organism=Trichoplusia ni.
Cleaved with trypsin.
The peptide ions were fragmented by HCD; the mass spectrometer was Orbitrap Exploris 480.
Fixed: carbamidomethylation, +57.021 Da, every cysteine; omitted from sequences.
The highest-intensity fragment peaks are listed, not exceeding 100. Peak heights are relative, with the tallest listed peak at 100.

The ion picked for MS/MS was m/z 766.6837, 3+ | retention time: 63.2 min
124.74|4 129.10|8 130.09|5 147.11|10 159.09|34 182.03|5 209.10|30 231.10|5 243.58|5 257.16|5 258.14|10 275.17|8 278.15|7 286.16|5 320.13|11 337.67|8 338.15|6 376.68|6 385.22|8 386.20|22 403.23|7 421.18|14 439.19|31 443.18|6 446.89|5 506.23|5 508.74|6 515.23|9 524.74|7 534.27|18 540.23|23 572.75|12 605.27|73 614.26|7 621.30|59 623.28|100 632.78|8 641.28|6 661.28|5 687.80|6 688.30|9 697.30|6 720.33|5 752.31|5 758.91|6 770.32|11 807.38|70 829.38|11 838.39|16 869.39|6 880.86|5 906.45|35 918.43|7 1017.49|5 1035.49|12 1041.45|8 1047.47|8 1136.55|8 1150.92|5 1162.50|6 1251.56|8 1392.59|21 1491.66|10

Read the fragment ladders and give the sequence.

The neutral mass calculated from the precursor m/z 766.6837 and charge 3+ is 2297.029 Da.

y ladder from the C-terminus, baseline water + proton = 19.018:
y1 147.11: +128.09 = K
y2 275.17: +128.06 = Q
y3 403.23: +128.06 = Q
y4 534.27: +131.04 = M
y5 621.30: +87.03 = S
y6 807.38: +186.08 = W
y7 906.45: +99.07 = V
y8 1035.49: +129.04 = E
y9 1136.55: +101.06 = T
y10 1251.56: +115.01 = D
The last y ion falls 1046.48 short of MH+, which corresponds to a gap, left open

With a proton (1.007) as the starting point, the b ladder from the N-terminus reads:
b2 209.10: +208.09 = a gap that fits A + H (order open)
b3 338.15: +129.05 = E
b4 439.19: +101.04 = T
b6 623.28: +184.09 = a gap that fits P + S (order open)
b7 720.33: +97.05 = P
b9 918.43: +198.10 = a gap that fits P + T (order open)
b10 1047.47: +129.04 = E
b11 1162.50: +115.03 = D
b13 1392.59: +230.09 = a gap that fits E + T, or M + V (order open)
b14 1491.66: +99.07 = V

Putting the steps together: {208.09}ET{184.09}P{198.10}EDTEVWSMQQK. This is not a full sequence.

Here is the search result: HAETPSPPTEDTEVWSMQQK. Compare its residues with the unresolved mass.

208.09: HA, 208.096 by calculation
184.09: PS, 184.085 by calculation
198.10: PT, 198.100 by calculation
Its calculated mass is 2297.027 Da, and the precursor gives 2297.029.

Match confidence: 99%
Identified fragments: 623.28 b6, 605.27 b6-H2O, 807.38 y6, 621.30 y5, 906.45 y7, 159.09 imm W, 439.19 b4, 209.10 b2, 540.23 PPTED internal, 386.20 y3-NH3, 1392.59 b13, 534.27 y4, 838.39 y14(2+), 421.18 b4-H2O, 572.75 b11-H2O(2+), 1035.49 y8, 320.13 b3-H2O, 829.38 y14-H2O(2+), 258.14 y2-NH3, 1491.66 b14, 147.11 y1, 515.23 b10-H2O(2+), 688.30 b13-H2O(2+) isotope, 385.22 y3-H2O, 1047.47 b10, 275.17 y2, 129.10 y1-H2O, 1136.55 y9, 1251.56 y10, 403.23 y3, 918.43 b9, 1162.50 b11, 641.28 PPTEDT internal, 338.15 b3, 443.18 PTED internal, 687.80 b13-H2O(2+), 231.10 ET internal, 720.33 b7, 257.16 y2-H2O, 1017.49 y8-H2O, 130.09 y1-NH3, 286.16 VW internal